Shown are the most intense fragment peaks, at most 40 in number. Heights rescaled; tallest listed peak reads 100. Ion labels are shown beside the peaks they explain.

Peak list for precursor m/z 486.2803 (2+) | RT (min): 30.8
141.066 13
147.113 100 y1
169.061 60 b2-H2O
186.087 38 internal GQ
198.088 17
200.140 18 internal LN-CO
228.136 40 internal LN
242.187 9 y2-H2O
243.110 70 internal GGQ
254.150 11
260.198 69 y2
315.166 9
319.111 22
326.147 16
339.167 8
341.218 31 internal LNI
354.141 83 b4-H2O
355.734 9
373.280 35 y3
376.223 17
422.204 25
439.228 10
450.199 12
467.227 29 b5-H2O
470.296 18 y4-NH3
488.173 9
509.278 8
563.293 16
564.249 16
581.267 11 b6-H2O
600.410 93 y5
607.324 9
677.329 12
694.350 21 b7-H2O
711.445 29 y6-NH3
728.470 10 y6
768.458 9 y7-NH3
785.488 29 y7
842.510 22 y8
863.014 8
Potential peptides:
- EGGQLNIIK: very high
Calculated mass: 970.5447 Da; Precursor error: +1.3 ppm; Species: Arabidopsis thaliana; Residues whose order the peaks leave open: L5-N6

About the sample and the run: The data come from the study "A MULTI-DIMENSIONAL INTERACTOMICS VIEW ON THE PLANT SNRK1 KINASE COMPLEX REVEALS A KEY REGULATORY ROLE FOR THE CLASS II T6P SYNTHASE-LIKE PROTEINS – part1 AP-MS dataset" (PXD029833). Sample source (organism): Arabidopsis thaliana. Digestion was done with trypsin.